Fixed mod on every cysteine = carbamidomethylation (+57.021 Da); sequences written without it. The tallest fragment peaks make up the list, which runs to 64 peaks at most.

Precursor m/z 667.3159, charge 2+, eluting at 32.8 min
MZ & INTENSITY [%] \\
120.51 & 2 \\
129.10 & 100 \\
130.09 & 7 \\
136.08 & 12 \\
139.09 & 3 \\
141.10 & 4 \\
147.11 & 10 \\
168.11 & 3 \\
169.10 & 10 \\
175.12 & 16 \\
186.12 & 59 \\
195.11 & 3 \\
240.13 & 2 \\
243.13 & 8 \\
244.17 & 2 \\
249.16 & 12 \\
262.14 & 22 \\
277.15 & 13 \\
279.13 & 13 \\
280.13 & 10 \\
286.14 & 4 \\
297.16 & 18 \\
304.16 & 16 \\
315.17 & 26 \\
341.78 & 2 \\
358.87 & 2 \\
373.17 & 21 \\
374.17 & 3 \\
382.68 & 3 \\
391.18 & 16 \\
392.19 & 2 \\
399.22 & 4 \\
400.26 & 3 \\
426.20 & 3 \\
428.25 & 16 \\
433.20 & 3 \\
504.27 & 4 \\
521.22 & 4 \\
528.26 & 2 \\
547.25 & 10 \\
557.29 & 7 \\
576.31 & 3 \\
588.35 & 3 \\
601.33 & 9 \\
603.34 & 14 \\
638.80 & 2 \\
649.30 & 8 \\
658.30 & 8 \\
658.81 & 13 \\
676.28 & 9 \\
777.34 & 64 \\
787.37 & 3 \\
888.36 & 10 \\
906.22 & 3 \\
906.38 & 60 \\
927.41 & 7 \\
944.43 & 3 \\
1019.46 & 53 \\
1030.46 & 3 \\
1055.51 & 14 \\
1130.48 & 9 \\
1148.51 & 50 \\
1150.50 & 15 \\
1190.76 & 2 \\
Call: GKELETENEER
Confidence: 99%
Alternatives: n/a
Modified residues: none; Cleavages seen: 10 of 10; Protein: Mitochondrial nucleoid-associated protein 1 (MTNAP1, Q9BSJ5); Order taken from the database: none
Peak labels: b2-H2O+ at 168.11; b2-NH3+ at 169.10; y1+ at 175.12; b2+ at 186.12; int. EL at 243.13; b3-H2O+ at 297.16; y2+ at 304.16; b3+ at 315.17; a4+ at 400.26; b4+ at 428.25; y3+ at 433.20; y4+ at 547.25; b5+ at 557.29; y10++ at 638.80; precursor-H2O++ at 658.30; precursor-H2O++ M+1 at 658.81; y5+ at 676.28; y6+ at 777.34; y7-H2O+ at 888.36; y7+ at 906.38; y8+ at 1019.46; b9+ at 1030.46; y9+ at 1148.51

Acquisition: The biological source of the sample is Homo sapiens. Sample details: material: cell line; strain: PEO4. Protease used: trypsin. The technique used to fragment the peptides was HCD.